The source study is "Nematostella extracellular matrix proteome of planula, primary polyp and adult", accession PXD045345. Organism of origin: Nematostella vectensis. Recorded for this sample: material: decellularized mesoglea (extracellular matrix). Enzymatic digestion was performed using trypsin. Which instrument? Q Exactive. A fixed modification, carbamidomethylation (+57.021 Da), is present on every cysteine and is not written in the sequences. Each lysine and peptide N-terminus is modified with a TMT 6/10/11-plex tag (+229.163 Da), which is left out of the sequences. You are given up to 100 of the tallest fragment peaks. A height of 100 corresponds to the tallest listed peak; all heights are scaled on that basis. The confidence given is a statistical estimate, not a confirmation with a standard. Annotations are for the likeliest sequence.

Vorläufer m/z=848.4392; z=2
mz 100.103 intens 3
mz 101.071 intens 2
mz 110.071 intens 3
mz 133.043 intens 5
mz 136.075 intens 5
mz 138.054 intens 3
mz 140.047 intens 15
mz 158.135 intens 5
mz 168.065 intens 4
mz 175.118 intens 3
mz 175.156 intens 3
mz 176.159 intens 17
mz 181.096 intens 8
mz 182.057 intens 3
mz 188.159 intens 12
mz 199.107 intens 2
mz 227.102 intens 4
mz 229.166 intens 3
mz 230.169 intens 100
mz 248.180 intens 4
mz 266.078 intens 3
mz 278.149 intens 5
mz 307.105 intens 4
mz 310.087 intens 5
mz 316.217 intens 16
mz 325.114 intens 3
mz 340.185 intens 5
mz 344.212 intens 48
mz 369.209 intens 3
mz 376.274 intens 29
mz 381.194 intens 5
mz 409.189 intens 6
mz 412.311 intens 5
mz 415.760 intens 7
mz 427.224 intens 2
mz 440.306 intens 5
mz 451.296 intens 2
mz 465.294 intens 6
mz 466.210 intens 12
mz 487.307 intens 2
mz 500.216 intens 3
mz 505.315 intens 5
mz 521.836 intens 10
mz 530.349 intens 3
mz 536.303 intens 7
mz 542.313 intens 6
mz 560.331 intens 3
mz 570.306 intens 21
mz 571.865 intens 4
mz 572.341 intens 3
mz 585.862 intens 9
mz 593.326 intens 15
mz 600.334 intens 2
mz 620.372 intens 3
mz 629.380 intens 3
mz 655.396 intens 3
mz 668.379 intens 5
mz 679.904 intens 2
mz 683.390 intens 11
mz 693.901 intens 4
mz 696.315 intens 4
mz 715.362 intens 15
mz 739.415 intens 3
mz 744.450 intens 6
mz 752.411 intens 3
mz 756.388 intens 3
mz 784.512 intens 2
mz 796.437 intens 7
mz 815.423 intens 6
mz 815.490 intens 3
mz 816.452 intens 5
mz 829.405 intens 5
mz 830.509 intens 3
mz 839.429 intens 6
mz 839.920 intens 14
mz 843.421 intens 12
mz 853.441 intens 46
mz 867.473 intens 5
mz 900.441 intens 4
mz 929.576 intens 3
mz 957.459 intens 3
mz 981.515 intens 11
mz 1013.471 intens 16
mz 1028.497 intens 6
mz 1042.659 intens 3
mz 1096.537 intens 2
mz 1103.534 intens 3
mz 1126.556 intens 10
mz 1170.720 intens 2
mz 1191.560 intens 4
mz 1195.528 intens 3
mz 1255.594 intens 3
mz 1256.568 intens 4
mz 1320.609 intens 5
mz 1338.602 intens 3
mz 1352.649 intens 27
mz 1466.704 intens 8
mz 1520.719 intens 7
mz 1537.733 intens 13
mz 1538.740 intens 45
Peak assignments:
  133.043 imm C(cam)
  136.075 imm Y
  230.169 whole tag
  316.217 a(1)
  340.185 int PEL
  344.212 b(1)
  376.274 y(1)
  427.224 y(5) 2+
  500.216 int PELC
  536.303 y(2)
  542.313 a(3)
  570.306 b(3)
  593.326 y(3)
  655.396 a(4)
  683.390 b(4)
  756.388 y(4)
  815.423 a(5)
  839.429 prec-H2O 2+
  839.920 prec-NH3 2+
  843.421 b(5)
  853.441 y(5)
  1013.471 y(6)
  1103.534 b(7)
  1126.556 y(7)
  1255.594 y(8)
  1352.649 y(9)
Peptide matches:
  NPELCPYGCK	90%
Modified residues: only the fixed ones
Precursor mass error: +6.6 ppm
Matched intensity: 51%
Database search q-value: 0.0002
Protein's organism: Nematostella vectensis
Measured neutral mass: 1694.864 Da
Residues whose order the peaks leave open: none
Likely co-fragmented peptide: PLCDNAGAYEK (2+), giving b(2) 440.306, y(2) 505.315, b(3) 600.334, y(3) 668.379, b(4) 715.362, y(4) 739.415, y(5) 796.437, b(5) 829.405, y(6) 867.473, b(6) 900.441, b(7) 957.459, y(7) 981.515, b(8) 1028.497, y(8) 1096.537, b(9) 1191.560, y(9) 1256.568, b(10) 1320.609